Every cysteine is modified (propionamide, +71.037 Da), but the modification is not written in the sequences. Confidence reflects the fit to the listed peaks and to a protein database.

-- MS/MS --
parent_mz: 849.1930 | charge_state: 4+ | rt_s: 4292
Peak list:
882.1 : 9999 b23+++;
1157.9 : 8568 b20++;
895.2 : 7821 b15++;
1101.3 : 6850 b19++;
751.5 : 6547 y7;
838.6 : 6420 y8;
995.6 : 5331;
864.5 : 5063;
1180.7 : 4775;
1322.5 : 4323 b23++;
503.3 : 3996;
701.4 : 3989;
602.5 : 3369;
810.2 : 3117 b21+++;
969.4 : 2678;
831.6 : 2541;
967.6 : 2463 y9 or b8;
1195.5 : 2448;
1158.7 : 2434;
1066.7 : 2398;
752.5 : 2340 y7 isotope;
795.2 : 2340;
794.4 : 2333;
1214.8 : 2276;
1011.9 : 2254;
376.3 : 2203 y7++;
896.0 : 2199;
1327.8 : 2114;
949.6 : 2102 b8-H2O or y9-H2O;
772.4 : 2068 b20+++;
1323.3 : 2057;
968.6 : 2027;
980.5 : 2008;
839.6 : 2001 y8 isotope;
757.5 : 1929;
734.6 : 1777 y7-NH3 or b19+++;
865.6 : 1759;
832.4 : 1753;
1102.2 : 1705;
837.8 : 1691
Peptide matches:
* DKEPIREVSDEDYVLPSIDLLESPPPVSVR: 90%
Modifications: none
Elemental formula: C150H241N37O52
Monoisotopic mass: 3392.7351 Da
Error: +2.3 ppm
Cleavages seen: 6 of 29
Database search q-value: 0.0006
Observed mass: 3392.743 Da
Order not shown by the fragments: D1-L15, P16-D19, P24-R30

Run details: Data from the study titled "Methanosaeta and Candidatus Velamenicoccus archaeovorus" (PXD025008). Recorded for this sample: run type: fraction series; organism: Methanosaeta and Candidatus Velamenicoccus archaeovorus (enrichment culture); material: cells; medium: methanogenic medium with limonene as carbon source; extract: 10 000 S pellet (10kS cells); fraction: gel slice 04. Protease for the digest: trypsin. The peptide ions were fragmented by CID; the mass spectrometer was LTQ Orbitrap Velos. Low-resolution MS/MS; allow 0.5 m/z on fragment masses.